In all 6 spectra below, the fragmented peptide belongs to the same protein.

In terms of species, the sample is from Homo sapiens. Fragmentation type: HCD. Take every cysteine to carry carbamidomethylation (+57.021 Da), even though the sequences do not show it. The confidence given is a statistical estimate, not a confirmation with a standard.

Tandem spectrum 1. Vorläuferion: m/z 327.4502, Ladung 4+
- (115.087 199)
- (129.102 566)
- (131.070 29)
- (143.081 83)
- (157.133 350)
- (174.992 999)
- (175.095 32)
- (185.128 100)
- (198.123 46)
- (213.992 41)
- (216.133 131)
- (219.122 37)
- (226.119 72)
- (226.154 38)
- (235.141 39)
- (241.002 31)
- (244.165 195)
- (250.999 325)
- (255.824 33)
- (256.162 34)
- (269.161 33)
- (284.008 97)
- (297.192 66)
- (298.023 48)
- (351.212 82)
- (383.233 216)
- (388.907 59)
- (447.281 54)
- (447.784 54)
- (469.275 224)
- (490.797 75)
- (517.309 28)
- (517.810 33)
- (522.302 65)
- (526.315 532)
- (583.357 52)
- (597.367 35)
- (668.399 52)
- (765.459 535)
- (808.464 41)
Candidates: {"AAIASKPAKPQPK": "99%"}
Fragment annotation: 244.165 y2 | 469.275 y4 | 235.141 y4 2+ | 597.367 y5 | 765.459 y7 | 383.233 y7 2+ | 255.824 y7 3+ | 447.281 y8 2+ | 490.797 y9 2+ | 526.315 y10 2+ | 351.212 y10 3+ | 388.907 y11 3+ | 143.081 b2 | 256.162 b3 | 129.102 y1-H2O | 226.154 y2-H2O | 517.309 y10-H2O 2+ | 115.087 a2 | 157.133 int AI-CO | 185.128 int AI | 198.123 int PQ-CO | 216.133 int SK | 226.119 int PQ | 297.192 int KPA | 522.302 int PAKPQ | 447.784 y8 2+ 13C | 517.810 y10-H2O 2+ 13C

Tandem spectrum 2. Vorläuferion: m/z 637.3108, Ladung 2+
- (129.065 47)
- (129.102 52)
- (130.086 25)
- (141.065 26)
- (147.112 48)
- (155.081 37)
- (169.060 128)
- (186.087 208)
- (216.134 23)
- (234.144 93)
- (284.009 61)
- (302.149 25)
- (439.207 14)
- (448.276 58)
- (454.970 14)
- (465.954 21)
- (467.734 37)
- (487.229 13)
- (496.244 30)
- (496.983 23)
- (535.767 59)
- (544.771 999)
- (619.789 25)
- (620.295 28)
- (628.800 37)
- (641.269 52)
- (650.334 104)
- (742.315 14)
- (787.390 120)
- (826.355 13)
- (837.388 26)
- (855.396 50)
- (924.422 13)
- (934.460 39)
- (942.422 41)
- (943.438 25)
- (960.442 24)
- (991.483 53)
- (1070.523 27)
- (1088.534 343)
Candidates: {"GQPGFHSDTLSK": "99%"}
Fragment annotation: 147.112 y1 | 234.144 y2 | 448.276 y4 | 650.334 y6 | 787.390 y7 | 934.460 y8 | 467.734 y8 2+ | 991.483 y9 | 496.244 y9 2+ | 1088.534 y10 | 544.771 y10 2+ | 186.087 b2 | 487.229 b5 | 129.102 y1-H2O | 130.086 y1-NH3 | 216.134 y2-H2O | 1070.523 y10-H2O | 535.767 y10-H2O 2+ | 169.060 b2-NH3 | 628.800 prec-NH3 2+ | 155.081 int PG | 302.149 int PGF | 439.207 int PGFH | 641.269 int PGFHSD

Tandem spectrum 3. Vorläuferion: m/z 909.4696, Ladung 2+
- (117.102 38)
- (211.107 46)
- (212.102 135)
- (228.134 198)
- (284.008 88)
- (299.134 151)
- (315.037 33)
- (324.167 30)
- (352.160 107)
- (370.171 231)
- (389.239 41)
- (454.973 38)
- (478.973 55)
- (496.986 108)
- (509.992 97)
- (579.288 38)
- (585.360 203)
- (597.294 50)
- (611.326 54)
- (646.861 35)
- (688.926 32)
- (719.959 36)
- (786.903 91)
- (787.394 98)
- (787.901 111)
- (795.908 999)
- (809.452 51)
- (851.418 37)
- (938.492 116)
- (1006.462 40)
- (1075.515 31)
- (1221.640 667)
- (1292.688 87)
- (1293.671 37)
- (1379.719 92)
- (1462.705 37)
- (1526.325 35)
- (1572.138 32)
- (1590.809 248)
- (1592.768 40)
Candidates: {"VQPNSAPSVESHPVLEK": "99%"}
Fragment annotation: 389.239 y3 | 585.360 y5 | 809.452 y7 | 938.492 y8 | 1221.640 y11 | 611.326 y11 2+ | 1292.688 y12 | 1379.719 y13 | 1590.809 y15 | 795.908 y15 2+ | 228.134 b2 | 597.294 b6 | 786.903 y15-H2O 2+ | 787.394 y15-NH3 2+ | 851.418 y16-NH3 2+ | 211.107 b2-NH3 | 579.288 b6-H2O | 212.102 int PN | 299.134 int PNS | 370.171 int PNSA | 787.901 y15-NH3 2+ 13C

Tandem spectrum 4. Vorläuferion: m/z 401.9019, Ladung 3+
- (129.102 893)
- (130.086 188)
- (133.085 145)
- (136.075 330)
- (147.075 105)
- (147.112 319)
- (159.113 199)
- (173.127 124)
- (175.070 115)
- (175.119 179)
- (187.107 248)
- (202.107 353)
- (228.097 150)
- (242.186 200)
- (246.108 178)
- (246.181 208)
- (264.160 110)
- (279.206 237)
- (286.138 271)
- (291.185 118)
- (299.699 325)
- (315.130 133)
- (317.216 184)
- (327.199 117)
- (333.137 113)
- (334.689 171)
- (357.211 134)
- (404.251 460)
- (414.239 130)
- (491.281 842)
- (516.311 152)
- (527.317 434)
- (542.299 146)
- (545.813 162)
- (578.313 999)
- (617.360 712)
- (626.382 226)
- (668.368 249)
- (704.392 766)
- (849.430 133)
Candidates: {"LKIGDVSSSAVK": "99%"}
Fragment annotation: 147.112 y1 | 246.181 y2 | 317.216 y3 | 159.113 y3 2+ | 404.251 y4 | 491.281 y5 | 578.313 y6 | 849.430 y9 | 545.813 y11 2+ | 242.186 b2 | 527.317 b5 | 264.160 b5 2+ | 626.382 b6 | 357.211 b7 2+ | 129.102 y1-H2O | 130.086 y1-NH3 | 147.075 int SS-CO | 175.070 int SS | 187.107 int VS | 228.097 int SSA-H2O | 246.108 int SSA | 286.138 int IGD | 333.137 int SSSA

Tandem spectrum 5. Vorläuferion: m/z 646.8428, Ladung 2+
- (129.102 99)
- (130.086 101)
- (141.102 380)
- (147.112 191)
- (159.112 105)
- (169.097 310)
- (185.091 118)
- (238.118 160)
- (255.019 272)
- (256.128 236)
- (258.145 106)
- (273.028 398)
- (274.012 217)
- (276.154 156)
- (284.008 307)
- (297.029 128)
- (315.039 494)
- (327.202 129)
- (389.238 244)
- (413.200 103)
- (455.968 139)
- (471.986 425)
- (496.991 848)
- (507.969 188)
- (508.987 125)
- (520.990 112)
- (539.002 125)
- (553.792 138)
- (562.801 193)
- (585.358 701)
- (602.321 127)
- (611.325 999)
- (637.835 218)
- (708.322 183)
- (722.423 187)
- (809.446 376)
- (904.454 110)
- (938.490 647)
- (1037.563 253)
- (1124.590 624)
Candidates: {"APSVESHPVLEK": "99%"}
Fragment annotation: 147.112 y1 | 276.154 y2 | 389.238 y3 | 585.358 y5 | 722.423 y6 | 809.446 y7 | 938.490 y8 | 1037.563 y9 | 1124.590 y10 | 562.801 y10 2+ | 611.325 y11 2+ | 169.097 b2 | 256.128 b3 | 708.322 b7 | 904.454 b9 | 129.102 y1-H2O | 130.086 y1-NH3 | 258.145 y2-H2O | 553.792 y10-H2O 2+ | 602.321 y11-H2O 2+ | 238.118 b3-H2O | 141.102 a2 | 637.835 prec-H2O 2+ | 185.091 int PS | 413.200 int PSVE

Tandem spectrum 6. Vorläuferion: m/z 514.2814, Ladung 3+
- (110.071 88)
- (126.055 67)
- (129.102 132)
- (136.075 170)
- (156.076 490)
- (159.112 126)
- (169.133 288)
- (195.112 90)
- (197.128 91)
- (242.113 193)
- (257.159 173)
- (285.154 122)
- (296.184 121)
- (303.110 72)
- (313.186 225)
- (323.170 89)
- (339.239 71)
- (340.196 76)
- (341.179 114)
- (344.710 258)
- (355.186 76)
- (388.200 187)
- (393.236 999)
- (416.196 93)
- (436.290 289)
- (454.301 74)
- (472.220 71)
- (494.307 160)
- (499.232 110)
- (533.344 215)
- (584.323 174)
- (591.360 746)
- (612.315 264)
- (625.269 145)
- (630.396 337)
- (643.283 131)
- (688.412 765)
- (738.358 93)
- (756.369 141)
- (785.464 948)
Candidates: {"SGPVMGGGLPPPPIKH": "99%"}
Fragment annotation: 156.076 y1 | 494.307 y4 | 591.360 y5 | 296.184 y5 2+ | 688.412 y6 | 344.710 y6 2+ | 785.464 y7 | 393.236 y7 2+ | 242.113 b3 | 341.179 b4 | 472.220 b5 | 643.283 b8 | 756.369 b9 | 323.170 b4-H2O | 625.269 b8-H2O | 738.358 b9-H2O | 313.186 a4 | 169.133 int PV-CO | 195.112 int PP | 197.128 int PV | 285.154 int GGGL | 303.110 int MGGG | 339.239 int PIK | 436.290 int PPIK | 499.232 int PVMGGG | 533.344 int PPPIK | 630.396 int PPPPIK | 110.071 immonium H

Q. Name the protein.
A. YTH domain-containing family protein 1 (YTHDF1, Q9BYJ9).

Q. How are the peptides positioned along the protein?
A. GQPGFHSDTLSK (165-176), LKIGDVSSSAVK (190-201), AAIASKPAKPQPK (235-247), SGPVMGGGLPPPPIKH (252-267), VQPNSAPSVESHPVLEK (354-370), APSVESHPVLEK (359-370).

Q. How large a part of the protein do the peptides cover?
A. Of the 559 residues in the protein, the peptides cover 70, or 13%.